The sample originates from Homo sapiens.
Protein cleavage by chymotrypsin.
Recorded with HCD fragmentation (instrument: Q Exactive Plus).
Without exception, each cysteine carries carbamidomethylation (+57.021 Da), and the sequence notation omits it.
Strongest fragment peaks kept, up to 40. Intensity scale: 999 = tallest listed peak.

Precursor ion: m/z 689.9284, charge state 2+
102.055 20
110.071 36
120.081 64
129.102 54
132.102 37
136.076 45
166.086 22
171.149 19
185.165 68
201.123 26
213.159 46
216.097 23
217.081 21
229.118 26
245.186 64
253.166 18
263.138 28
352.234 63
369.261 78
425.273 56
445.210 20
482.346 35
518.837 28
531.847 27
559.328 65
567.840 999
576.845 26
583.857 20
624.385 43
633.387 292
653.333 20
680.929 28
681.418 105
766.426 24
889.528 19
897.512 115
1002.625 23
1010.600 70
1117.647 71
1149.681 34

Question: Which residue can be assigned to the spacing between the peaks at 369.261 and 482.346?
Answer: The observed gap, 113.085, agrees with the residue mass of leucine or isoleucine (L/I), 113.084.

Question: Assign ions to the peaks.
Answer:
- y1, 132.102
- y2, 245.186
- y8, 897.512
- y9, 1010.600
- y10++, 583.857
- b2, 213.159
- b3, 369.261
- b4, 482.346
- b7++, 425.273
- b10++, 567.840
- b11++, 624.385
- y10-NH3, 1149.681
- b3-NH3, 352.234
- b8-NH3, 889.528
- b9-NH3, 1002.625
- b10-NH3, 1117.647
- b10-NH3++, 559.328
- a2, 185.165
- parent-H2O++, 680.929
- parent-NH3++, 681.418
- internal ID-CO, 201.123
- internal ID, 229.118
- internal PNRGID, 653.333

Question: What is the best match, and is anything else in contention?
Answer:
1) VLRIPNRGIDLL, 98%